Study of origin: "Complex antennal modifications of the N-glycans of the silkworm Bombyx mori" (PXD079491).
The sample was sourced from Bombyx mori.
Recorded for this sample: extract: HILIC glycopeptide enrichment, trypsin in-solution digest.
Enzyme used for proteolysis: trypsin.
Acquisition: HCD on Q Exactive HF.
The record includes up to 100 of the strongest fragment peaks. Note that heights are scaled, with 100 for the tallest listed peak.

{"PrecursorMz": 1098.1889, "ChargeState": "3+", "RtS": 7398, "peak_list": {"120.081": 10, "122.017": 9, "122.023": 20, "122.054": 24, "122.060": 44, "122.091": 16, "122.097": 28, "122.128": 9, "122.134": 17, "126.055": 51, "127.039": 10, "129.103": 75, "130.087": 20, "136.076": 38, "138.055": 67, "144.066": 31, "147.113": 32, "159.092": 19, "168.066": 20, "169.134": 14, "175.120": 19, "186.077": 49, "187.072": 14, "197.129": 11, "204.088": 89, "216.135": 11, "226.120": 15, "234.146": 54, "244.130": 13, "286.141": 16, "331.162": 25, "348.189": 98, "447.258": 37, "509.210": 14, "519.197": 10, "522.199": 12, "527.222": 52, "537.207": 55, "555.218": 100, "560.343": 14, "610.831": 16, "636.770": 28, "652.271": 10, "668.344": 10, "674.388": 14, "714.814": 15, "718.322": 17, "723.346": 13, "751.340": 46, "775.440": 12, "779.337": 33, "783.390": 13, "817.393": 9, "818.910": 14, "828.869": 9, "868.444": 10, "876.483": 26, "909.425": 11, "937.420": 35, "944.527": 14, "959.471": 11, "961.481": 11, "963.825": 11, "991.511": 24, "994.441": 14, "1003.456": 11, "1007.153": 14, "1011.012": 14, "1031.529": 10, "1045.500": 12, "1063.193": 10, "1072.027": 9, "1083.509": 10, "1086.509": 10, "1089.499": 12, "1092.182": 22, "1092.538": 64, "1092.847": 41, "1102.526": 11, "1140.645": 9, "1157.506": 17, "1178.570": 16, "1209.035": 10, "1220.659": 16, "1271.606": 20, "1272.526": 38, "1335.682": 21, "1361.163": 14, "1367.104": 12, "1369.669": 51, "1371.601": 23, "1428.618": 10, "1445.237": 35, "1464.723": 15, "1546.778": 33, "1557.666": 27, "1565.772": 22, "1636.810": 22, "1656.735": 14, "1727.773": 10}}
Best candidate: TGDGSHPVWGYDVGEVATEDKTDTTNLVNSK
Certainty: 99%
Modified residues: none | Chemical formula: C140H214N38O54 | Intensity explained: 64% | Order not fixed by the main ion series: T1-G2, G4-H6, K21-T22
Fragment matches:
m/z 147.113: y1
m/z 234.146: y2
m/z 348.189: y3
m/z 447.258: y4
m/z 560.343: y5
m/z 674.388: y6
m/z 775.440: y7
m/z 876.483: y8
m/z 991.511: y9
m/z 1220.659: y11
m/z 610.831: y11^2
m/z 1335.682: y12
m/z 668.344: y12^2
m/z 1464.723: y13
m/z 1565.772: y14
m/z 783.390: y14^2
m/z 1636.810: y15
m/z 818.910: y15^2
m/z 868.444: y16^2
m/z 961.481: y18^2
m/z 1011.012: y19^2
m/z 1178.570: y22^2
m/z 1271.606: y23^2
m/z 1369.669: y25^2
m/z 1007.153: y28^3
m/z 1045.500: y29^3
m/z 555.218: b6
m/z 652.271: b7
m/z 751.340: b8
m/z 937.420: b9
m/z 994.441: b10
m/z 1157.506: b11
m/z 1272.526: b12
m/z 636.770: b12^2
m/z 1371.601: b13
m/z 1428.618: b14
m/z 714.814: b14^2
m/z 1557.666: b15
m/z 779.337: b15^2
m/z 1656.735: b16
m/z 828.869: b16^2
m/z 1727.773: b17
m/z 1209.035: b23^2
m/z 1367.104: b26^2
m/z 129.103: y1-H2O
m/z 130.087: y1-NH3
m/z 216.135: y2-H2O
m/z 331.162: y3-NH3
m/z 1361.163: y25-NH3^2
m/z 537.207: b6-H2O
m/z 527.222: a6
m/z 723.346: a8
m/z 909.425: a9
m/z 1092.182: precursor-H2O^3
m/z 169.134: int PV-CO
m/z 187.072: int GE
m/z 197.129: int PV
m/z 244.130: int DK
m/z 286.141: int VGE
m/z 522.199: int WGYD
m/z 718.322: int PVWGYD
m/z 136.076: imm. Y
m/z 159.092: imm. W